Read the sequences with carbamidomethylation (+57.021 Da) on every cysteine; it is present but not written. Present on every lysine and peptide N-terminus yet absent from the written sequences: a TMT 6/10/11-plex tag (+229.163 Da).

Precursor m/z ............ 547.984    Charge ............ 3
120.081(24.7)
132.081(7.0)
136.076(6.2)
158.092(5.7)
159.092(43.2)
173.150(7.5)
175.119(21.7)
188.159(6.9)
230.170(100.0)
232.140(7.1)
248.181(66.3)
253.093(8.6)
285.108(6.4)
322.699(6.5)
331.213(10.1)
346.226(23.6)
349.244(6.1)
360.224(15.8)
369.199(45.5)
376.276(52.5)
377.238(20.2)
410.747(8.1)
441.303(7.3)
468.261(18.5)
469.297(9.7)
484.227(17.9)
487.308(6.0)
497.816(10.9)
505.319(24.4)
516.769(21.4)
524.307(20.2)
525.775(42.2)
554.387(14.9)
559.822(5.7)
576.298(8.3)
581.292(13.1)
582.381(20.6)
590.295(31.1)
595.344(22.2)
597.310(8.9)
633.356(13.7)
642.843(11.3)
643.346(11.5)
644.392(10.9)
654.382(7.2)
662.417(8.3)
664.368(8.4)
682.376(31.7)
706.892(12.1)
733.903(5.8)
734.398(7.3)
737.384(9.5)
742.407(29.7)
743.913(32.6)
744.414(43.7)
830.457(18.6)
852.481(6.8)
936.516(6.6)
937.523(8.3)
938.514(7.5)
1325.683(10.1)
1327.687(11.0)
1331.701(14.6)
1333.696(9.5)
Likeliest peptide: FFASIGEREK
Confidence: near certain
Mods: only the fixed ones
Elemental formula: C70[13C]8H122N16[15N]2O20
Intensity explained: 35%
Backbone bonds with an ion: 8 of 9
Measured neutral mass: 1640.930 Da
Residues the ladder does not order: I5-G6
Explained peaks:
m/z 120.081: imm F
m/z 230.170: whole tag
m/z 322.699: y(3)-NH3^2
m/z 331.213: y(3)^2
m/z 349.244: a(1)
m/z 376.276: y(1)
m/z 377.238: b(1)
m/z 487.308: y(2)-H2O
m/z 505.319: y(2)
m/z 524.307: b(2)
m/z 559.822: y(8)^2
m/z 595.344: b(3)
m/z 633.356: y(9)^2
m/z 644.392: y(3)-NH3
m/z 654.382: a(4)
m/z 664.368: b(4)-H2O
m/z 682.376: b(4)
m/z 830.457: y(5)-NH3
m/z 852.481: b(6)

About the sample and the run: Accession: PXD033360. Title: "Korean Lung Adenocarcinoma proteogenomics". Sample species: Homo sapiens. Conditions of this sample: material: lung tissue; clinical group: never-smoker lung adenocarcinoma without EGFR or ALK alteration; extract: tryptic peptides, high-pH reversed-phase fraction, global proteome; fraction: 20. enzyme=trypsin. For these measurements the instrument was Q Exactive and fragmentation was done by HCD.